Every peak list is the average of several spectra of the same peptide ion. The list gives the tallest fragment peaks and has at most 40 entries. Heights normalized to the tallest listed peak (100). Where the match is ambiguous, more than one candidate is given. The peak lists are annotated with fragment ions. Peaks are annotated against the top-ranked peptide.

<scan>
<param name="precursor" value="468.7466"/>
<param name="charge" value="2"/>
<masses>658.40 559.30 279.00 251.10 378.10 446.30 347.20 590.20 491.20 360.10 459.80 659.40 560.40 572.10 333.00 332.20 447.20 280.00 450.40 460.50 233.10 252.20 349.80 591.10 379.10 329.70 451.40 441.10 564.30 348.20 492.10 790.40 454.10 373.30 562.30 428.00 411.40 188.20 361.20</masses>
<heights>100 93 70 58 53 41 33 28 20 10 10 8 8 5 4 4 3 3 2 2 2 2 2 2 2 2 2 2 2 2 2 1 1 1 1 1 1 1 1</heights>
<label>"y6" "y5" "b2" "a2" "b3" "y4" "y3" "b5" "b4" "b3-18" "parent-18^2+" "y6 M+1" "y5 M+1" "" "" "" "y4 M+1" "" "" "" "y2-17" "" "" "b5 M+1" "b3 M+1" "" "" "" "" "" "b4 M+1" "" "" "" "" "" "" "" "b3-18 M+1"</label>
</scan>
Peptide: DYVLVPCK
How sure: confident
Formula: C43H69N9O12S
Calculated monoisotopic mass: 935.4786 Da
Matched intensity: 93%
Backbone bonds with an ion: 4 of 7
From protein: Protein TENP (TENP, O42273)
Protein's organism: Gallus gallus

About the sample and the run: This one is from Gallus gallus. MS2 fragmentation method: CID. Fragment masses are of low resolution, good to about 0.5 m/z.